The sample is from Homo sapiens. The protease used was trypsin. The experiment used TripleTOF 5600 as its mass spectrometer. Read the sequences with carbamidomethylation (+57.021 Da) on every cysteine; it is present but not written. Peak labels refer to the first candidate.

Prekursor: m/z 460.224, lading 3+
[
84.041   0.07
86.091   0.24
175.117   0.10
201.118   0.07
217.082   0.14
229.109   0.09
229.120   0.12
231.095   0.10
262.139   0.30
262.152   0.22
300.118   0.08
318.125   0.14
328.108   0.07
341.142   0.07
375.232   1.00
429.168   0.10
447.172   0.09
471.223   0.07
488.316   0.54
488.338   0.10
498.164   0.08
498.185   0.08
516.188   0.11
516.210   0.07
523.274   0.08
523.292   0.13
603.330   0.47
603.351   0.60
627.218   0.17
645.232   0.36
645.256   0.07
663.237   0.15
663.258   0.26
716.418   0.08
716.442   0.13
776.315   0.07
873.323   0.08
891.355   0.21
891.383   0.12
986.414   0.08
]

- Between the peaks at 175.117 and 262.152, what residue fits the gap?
  The spacing comes out at 87.035. That corresponds to serine (S), residue mass 87.032.

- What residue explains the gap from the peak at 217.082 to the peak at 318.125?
  The observed gap, 101.043, agrees with the residue mass of threonine (T), 101.048.

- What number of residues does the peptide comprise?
  Peptide length = 12 residues.

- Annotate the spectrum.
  {"175.117": "y1", "262.152": "y2", "375.232": "y3", "488.316": "y4", "603.351": "y5", "716.442": "y6", "217.082": "b2", "318.125": "b3", "447.172": "b4", "663.237": "b6", "891.355": "b8", "300.118": "b3-H2O", "429.168": "b4-H2O", "516.188": "b5-H2O", "645.232": "b6-H2O", "986.414": "b9-H2O", "229.120": "internal LD", "231.095": "internal TE"}

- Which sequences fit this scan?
  TDTESELDLISR (99%)

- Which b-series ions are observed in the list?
  b2, b3, b4, b6 and b8.

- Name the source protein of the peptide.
  C-1-tetrahydrofolate synthase, cytoplasmic (MTHFD1, P11586), residues 761 to 772.

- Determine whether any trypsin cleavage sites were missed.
  There are none.